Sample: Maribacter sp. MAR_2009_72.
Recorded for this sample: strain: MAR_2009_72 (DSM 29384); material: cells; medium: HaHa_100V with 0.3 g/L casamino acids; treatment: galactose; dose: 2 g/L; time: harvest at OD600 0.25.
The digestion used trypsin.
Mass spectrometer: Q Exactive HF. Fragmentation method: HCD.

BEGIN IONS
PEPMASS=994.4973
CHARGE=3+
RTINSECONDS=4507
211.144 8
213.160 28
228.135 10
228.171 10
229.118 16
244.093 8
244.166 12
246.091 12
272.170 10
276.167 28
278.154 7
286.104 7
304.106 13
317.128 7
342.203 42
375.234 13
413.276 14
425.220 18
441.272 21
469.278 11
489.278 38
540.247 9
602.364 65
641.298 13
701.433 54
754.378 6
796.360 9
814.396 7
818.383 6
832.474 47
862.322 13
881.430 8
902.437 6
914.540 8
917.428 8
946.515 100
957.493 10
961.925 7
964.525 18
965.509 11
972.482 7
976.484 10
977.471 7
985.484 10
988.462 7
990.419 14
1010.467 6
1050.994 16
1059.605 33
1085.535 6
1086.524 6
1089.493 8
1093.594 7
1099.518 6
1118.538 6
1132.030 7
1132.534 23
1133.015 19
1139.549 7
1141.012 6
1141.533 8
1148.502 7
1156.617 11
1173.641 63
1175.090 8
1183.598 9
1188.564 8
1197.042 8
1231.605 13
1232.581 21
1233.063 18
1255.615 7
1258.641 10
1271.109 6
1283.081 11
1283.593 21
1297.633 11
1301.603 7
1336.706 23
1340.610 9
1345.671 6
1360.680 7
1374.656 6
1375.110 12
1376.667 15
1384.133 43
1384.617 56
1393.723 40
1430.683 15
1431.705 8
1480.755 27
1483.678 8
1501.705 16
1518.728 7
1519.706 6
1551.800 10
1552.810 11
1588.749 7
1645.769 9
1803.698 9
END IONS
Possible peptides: {"LDLVKPTFNDDGDASGYNLNMVLNVTR": "near certain, 99%"}
Modifications: none; Theoretical neutral mass: 2980.4600 Da; Bonds covered: 18 of 26; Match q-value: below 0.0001
Labelled peaks:
y8 946.52
y5 602.36
y10 1173.64
y6 701.43
y7 832.47
b3 342.20
y12 1393.72
y4 489.28
y9 1059.61
y2 276.17
internal-LV 213.16
y13 1480.76
y11 1336.71
b4 441.27
b2 229.12
b14 1501.71
b13 1430.68
a4 413.28
y3 375.23
internal-NM 246.09
y14 isotope 1552.81
y10-NH3 1156.62
b12-H2O 1297.63
y14 1551.80
internal-NL 228.14
b11 1258.64
internal-VK 228.17
b16 1645.77
b8 914.54
internal-GDA 244.09
b21-H2O++ 1132.03
b15 1588.75
y23++ 1271.11